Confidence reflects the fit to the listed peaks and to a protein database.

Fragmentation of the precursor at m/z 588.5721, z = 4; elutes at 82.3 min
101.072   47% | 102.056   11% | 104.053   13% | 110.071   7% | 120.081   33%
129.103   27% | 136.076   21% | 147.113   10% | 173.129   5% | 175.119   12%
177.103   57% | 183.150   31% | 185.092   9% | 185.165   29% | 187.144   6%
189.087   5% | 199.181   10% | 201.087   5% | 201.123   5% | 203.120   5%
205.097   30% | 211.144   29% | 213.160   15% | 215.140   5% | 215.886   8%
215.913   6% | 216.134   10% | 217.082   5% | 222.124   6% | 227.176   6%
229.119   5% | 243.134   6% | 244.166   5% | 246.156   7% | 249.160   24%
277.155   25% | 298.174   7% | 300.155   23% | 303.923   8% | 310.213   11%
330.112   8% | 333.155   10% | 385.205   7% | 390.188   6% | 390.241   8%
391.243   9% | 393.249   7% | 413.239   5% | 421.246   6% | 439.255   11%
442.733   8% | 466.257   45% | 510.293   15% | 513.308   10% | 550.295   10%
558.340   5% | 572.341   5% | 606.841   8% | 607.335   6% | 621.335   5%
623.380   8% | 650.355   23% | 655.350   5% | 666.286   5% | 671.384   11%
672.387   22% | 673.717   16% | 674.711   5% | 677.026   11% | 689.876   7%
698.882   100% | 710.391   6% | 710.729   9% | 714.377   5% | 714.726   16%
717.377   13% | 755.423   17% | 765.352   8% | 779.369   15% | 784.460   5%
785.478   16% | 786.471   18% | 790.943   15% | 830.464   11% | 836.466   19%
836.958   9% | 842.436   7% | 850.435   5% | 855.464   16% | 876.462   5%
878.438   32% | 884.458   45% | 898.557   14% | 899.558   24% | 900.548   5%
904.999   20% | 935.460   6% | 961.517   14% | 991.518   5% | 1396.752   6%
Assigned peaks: y1 +R (175.119); y8 (884.458); y8++ (442.733); y10++ +SK (550.295); y11++ +I (606.841); y13 +PS (1396.752); y13++ (698.882); y13+++ (466.257); y14++ +L (755.423); y15++ +A (790.943); y16++ +E (855.464); y17++ +V (904.999); y19+++ +PL (673.717); b2 +GF (205.097); b3 +Q (333.155); b8 (842.436); y7-H2O++ (385.205); y13-H2O++ (689.876); a2 (177.103); internal LPS (298.174); internal VEA (300.155); internal PLV (310.213); internal LVEA (413.239); internal PLVE (439.255); internal PLVEA (510.293); internal PLVEAL (623.380); immonium Q (101.072); immonium E (102.056); immonium H (110.071); immonium F (120.081)
ID: GFQPLVEALPSISKPHSTSTVR
Est. probability: 99%
PTMs: none | Chemical formula: C105H171N29O32 | Precursor mass error: -2.2 ppm | Intensity explained: 44% | Bonds covered: 11 of 21 | Residues whose order the peaks leave open: G1-F2, P4-L5, P10-S11, S13-K14, P15-V21

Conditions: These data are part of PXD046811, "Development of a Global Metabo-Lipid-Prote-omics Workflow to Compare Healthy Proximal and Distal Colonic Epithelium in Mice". Sample source (organism): Mus musculus. Sample conditions: genotype: wild type; health: healthy. Proteins were subjected to digestion with trypsin. Fragmentation was carried out by HCD, with Q Exactive HF-X as the instrument.